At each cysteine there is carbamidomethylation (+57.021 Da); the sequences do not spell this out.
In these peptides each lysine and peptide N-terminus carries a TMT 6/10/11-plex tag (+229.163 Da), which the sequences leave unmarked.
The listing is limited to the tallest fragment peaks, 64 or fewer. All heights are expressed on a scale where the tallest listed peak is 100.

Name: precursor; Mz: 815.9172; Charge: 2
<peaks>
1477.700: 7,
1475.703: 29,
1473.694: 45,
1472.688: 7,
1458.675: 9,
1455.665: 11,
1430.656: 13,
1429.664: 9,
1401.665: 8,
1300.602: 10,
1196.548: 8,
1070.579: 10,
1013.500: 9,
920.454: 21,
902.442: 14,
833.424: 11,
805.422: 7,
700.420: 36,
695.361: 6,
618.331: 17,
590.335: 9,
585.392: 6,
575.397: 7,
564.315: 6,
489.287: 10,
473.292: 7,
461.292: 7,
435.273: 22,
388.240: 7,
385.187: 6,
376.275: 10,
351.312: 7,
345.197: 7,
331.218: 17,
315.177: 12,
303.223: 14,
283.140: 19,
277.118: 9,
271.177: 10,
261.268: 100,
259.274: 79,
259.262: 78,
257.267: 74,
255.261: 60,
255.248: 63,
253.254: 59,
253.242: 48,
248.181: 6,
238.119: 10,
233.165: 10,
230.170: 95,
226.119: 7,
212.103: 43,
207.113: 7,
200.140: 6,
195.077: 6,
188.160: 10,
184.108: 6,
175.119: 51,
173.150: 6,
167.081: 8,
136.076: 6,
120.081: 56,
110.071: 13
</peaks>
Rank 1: TGTEQSSFEFLR
Confidence: firm
Modified residues: only the fixed ones; Precursor mass error: -0.2 ppm; Precursor neutral mass: 1629.820 Da
Peak labels:
120.08 → immonium F
175.12 → y1
230.17 → whole tag
271.18 → y2-NH3
303.22 → a1
331.22 → b1
388.24 → b2
435.27 → y3
461.29 → a3
489.29 → b3
564.32 → y4
590.34 → a4
618.33 → b4
805.42 → a6
833.42 → b6
902.44 → b7-H2O
920.45 → b7
1013.50 → y8

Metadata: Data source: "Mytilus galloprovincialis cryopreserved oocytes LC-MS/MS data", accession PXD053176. Derived from Mytilus galloprovincialis. Conditions of this sample: material: oocytes; multiplexed conditions: seawater control, DMSO 1.5 M, ethylene glycol 1.5 M, each cryoprotectant with flash freezing or monitored slow freezing; fraction: 4. Digest: trypsin. MS used: LTQ Orbitrap Elite.